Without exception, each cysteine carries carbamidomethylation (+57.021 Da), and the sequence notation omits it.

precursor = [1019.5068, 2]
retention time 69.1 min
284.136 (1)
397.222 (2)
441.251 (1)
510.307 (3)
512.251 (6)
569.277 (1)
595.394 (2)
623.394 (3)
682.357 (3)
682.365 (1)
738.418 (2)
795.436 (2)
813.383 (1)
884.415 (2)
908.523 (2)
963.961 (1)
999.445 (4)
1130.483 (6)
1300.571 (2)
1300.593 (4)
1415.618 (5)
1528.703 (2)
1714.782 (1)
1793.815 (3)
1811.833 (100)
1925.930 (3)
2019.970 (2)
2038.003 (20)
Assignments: y3 441.251, y6 813.383, y7 884.415, y8 999.445, y9 1130.483, y11 1300.593, y12 1415.618, y13 1528.703, y14 1714.782, y15 1811.833, b4 510.307, b5 623.394, b6 738.418, b7 795.436, b8 908.523, y15-H2O 1793.815, a5 595.394, parent 2038.003, int LPW 397.222, int PWID 512.251, int PWIDG 569.277, int PWIDGL 682.357
Candidate peptides:
1. LLPWIDGLMDANEEFFK | 0.99
Mods: none | Molecular formula: C96H140N20O27S | Calculated monoisotopic mass: 2036.9918 Da | Share of listed intensity explained: 94% | Bond coverage: 11 of 16 | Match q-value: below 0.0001 | Measured neutral mass: 2036.999 Da | Residues the ladder does not order: N12-E14, F15-K17

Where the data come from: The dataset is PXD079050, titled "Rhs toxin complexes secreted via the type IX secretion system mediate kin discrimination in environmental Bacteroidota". In terms of species, the sample is from Chryseobacterium nematophagum. The sample: material: culture supernatant (secreted proteins); time: overnight culture; extract: TCA precipitation. The peptides result from digestion with trypsin. The mass spectrometer was timsTOF HT.